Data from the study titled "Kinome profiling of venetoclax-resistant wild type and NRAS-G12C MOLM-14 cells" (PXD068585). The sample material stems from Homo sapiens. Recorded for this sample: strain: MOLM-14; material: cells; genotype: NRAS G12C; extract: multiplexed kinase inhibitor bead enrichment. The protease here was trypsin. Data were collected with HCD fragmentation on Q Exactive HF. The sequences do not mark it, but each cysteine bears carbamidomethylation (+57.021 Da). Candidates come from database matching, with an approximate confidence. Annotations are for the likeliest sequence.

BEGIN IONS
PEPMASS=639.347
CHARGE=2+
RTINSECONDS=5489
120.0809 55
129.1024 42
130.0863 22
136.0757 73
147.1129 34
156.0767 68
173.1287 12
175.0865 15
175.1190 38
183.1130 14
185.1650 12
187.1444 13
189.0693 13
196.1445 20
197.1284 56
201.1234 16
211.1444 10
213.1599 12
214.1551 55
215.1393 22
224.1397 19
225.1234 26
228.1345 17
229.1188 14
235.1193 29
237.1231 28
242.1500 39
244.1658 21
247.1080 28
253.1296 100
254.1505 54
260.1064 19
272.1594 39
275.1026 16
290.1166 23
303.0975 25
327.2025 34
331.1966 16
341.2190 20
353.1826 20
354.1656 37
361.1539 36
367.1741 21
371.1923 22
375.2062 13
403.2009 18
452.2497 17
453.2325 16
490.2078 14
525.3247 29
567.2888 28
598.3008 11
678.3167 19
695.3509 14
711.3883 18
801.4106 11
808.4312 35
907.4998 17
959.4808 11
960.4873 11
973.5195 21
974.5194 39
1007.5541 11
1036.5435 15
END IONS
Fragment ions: 156.08 is y1, 253.13 is y2, 367.17 is y3, 567.29 is y5, 695.35 is y6, 808.43 is y7, 907.50 is y8, 1036.54 is y9, 242.15 is b2, 371.19 is b3, 235.12 is y2-H2O, 678.32 is y6-NH3, 224.14 is b2-H2O, 225.12 is b2-NH3, 353.18 is b3-H2O, 354.17 is b3-NH3, 452.25 is b4-H2O, 453.23 is b4-NH3, 1007.55 is b9-H2O, 214.16 is a2, 341.22 is internal VLQ
Sequence: QLEVLQSINPH (near certain)
Calculated monoisotopic mass: 1276.6776 Da
Cleavages seen: 8 of 10
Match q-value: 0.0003
Protein: G2/mitotic-specific cyclin-B2 (CCNB2, O95067)
Position in protein: 144-154
Protein's organism: Homo sapiens
Peptide ends: one end was not made by the enzyme